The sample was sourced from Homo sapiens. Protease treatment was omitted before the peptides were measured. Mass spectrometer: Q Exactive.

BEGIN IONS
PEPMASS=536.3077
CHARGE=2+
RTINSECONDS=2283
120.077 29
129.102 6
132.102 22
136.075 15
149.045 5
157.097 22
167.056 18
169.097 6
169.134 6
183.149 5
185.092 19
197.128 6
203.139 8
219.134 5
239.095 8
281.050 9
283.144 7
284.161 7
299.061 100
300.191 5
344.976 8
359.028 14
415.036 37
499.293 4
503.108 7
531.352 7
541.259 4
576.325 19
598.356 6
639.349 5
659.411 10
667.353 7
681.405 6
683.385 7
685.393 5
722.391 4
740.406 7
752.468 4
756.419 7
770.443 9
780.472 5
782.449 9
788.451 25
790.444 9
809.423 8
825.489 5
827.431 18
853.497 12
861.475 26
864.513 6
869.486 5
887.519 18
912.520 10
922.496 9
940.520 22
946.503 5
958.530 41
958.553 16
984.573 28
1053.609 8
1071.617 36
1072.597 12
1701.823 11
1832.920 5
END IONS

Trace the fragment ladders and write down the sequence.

The precursor at m/z 536.3077 with charge 2+ has a neutral mass of 1070.601 Da.

With water plus a proton (19.018) as the starting point, the y ladder from the C-terminus reads:
y1 132.102: +113.084 = L/I
y2 203.139: +71.037 = A
y? 531.352: +328.213 = a stretch that the mass alone does not identify
y? 659.411: +128.059 = Q
y? 788.451: +129.040 = E
y? 887.519: +99.068 = V
y? 984.573: +97.054 = P
Mass difference, last y ion to MH+: 87.04 = S

The b series goes from the N-terminus, and its starting value is a proton (1.007):
b2 185.092: +184.085 = maybe P + S; order not shown
b3 284.161: +99.069 = V
b5 541.259: +257.098 = maybe A + W, or E + Q; order not shown
b7 782.449: +241.190 = maybe K + L/I; order not shown
b9 940.520: +158.071 = maybe A + S, or G + T; order not shown
Subtracting water and the last b ion from MH+: 113.08 = L/I

From b 782.449, y 203.139 and the neutral mass: 87.03 = S

The steps fix SPVEQ[241.190]SAL, where a mass stands for residues that they leave open. L stands for leucine or isoleucine, which have the same mass.

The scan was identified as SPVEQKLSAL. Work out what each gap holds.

Gap 241.190 -> KL (241.179)
Calculated mass 1070.597 Da; observed 1070.601 Da.

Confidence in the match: 99%
Assignments: [(132.102, "y1"), (203.139, "y2"), (531.352, "y5"), (659.411, "y6"), (788.451, "y7"), (887.519, "y8"), (984.573, "y9"), (185.092, "b2"), (284.161, "b3"), (541.259, "b5"), (782.449, "b7"), (940.520, "b9"), (770.443, "y7-18"), (922.496, "b9-18"), (157.097, "a2"), (912.520, "a9")]